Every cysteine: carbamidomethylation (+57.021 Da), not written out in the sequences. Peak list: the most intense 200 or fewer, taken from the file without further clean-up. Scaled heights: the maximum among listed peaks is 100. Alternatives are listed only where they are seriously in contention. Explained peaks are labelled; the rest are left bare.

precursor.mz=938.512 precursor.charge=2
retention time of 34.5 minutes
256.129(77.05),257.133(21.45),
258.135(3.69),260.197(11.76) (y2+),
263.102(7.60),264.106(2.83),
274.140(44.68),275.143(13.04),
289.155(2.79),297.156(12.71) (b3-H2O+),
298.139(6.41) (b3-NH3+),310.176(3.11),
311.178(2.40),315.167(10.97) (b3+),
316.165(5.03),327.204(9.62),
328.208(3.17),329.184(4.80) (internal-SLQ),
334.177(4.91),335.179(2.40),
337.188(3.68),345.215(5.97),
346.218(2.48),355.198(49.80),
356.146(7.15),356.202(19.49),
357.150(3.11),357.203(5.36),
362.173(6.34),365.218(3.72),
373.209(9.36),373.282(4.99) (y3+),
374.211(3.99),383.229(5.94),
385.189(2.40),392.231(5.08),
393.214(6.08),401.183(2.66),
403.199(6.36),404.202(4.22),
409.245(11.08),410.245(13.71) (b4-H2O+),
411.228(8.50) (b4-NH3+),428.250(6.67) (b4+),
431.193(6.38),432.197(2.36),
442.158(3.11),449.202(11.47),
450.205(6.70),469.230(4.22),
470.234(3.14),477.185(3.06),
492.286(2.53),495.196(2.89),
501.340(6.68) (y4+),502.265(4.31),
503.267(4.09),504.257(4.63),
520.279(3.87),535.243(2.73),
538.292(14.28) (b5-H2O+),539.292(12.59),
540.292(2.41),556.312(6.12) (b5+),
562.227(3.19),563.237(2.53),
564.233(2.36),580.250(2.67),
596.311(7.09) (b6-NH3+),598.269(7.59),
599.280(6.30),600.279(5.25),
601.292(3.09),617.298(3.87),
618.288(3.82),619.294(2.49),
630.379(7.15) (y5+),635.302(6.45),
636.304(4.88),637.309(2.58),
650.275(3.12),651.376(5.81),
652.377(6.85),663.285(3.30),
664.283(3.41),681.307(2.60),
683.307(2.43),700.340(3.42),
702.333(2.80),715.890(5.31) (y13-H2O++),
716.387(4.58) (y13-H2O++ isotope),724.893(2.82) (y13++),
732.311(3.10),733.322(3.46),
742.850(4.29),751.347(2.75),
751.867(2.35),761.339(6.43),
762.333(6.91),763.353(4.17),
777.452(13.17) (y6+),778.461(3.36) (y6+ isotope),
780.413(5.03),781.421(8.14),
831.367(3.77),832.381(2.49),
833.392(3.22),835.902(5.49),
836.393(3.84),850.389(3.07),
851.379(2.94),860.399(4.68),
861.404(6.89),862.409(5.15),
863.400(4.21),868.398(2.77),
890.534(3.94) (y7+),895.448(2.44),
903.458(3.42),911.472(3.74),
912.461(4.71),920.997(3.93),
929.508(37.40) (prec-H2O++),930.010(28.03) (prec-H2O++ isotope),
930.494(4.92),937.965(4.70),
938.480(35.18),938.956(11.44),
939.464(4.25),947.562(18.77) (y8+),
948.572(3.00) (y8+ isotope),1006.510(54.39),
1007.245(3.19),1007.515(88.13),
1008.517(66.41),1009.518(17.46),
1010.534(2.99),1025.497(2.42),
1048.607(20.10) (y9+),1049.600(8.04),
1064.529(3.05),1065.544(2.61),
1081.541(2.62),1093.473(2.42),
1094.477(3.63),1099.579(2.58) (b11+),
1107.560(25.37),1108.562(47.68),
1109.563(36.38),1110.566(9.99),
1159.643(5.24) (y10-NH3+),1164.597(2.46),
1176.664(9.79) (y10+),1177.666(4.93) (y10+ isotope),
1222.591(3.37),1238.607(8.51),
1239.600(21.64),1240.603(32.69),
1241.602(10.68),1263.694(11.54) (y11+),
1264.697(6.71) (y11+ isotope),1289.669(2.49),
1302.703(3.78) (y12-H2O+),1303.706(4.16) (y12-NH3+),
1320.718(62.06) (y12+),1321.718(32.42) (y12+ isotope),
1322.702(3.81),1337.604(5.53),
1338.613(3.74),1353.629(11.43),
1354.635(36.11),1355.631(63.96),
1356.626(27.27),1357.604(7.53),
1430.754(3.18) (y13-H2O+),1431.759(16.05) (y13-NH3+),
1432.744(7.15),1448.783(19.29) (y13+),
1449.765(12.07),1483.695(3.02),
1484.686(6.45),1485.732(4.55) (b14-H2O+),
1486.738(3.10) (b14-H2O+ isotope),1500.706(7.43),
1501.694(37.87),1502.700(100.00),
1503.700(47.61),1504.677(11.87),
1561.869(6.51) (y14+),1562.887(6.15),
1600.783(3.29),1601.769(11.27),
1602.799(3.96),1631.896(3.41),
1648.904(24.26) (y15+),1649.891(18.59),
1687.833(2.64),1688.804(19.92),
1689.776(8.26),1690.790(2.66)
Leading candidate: QVSLQGSQTGLFEQILK (99%)
Mods: none
Molecular formula: C83H138N22O27
Monoisotopic mass: 1875.0102 Da
Bonds covered: 14 of 16
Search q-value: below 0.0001
From protein: Adenylate cyclase (MXAN_3956, Q1D5D7)
Protein's organism: Myxococcus xanthus
Order taken from the database: Q1-V2, L16-K17
Probable co-eluting peptide: SVSVFDMTPEELEYVK (2+), giving 274.140 (b3+), 373.209 (b4+), 409.245 (y3+), 520.279 (b5+), 635.302 (b6+), 651.376 (y5+), 780.413 (y6+), 1006.510 (y8+), 1107.560 (y9+), 1238.607 (y10+), 1353.629 (y11+)

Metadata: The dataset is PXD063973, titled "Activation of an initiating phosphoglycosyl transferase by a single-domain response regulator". organism=Myxococcus xanthus DK 1622. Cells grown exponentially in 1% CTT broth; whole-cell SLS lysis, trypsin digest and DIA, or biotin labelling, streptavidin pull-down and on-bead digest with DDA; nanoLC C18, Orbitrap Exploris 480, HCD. Sample details: strain: DK1622 background; material: cells. Enzymatic digestion was performed using trypsin. MS instrument: Orbitrap Exploris 480 | fragmentation: HCD.